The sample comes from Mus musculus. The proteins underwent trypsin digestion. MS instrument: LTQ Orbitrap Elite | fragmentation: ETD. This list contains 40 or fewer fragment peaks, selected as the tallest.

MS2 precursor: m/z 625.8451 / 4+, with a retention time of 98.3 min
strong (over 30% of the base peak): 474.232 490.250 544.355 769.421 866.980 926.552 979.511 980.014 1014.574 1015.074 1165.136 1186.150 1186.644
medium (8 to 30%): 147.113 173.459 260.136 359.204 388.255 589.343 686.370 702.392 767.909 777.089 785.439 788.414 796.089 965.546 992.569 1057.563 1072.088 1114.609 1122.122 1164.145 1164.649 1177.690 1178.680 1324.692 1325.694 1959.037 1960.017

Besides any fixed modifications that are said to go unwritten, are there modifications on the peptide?
No, nothing to report.

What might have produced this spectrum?
VGTLRRPEGPPEPMVVVPVDVEK - 99%

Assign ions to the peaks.
147.113: y1, 490.250: y4, 686.370: y6, 785.439: y7, 260.136: z2, 359.204: z3, 474.232: z4, 769.421: z7, 1324.692: z12, 788.414: z15^2+, 979.511: z18^2+, 1057.563: z19^2+, 388.255: c4, 544.355: c5, 926.552: c8, 589.343: c11^2+, 702.392: c13^2+, 767.909: c14^2+, 866.980: c16^2+, 1014.574: c19^2+, 1072.088: c20^2+, 1186.150: c22^2+, 1325.694: z12+H, 980.014: z18^2+ isotope, 1015.074: c19^2+ isotope, 1186.644: c22^2+ isotope

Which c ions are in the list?
c4, c5, c8, c11, c13, c14, c16, c19, c20 and c22.

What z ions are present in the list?
z2, z3, z4, z7, z12, z15, z18 and z19.

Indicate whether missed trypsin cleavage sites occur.
1 altogether: after R5.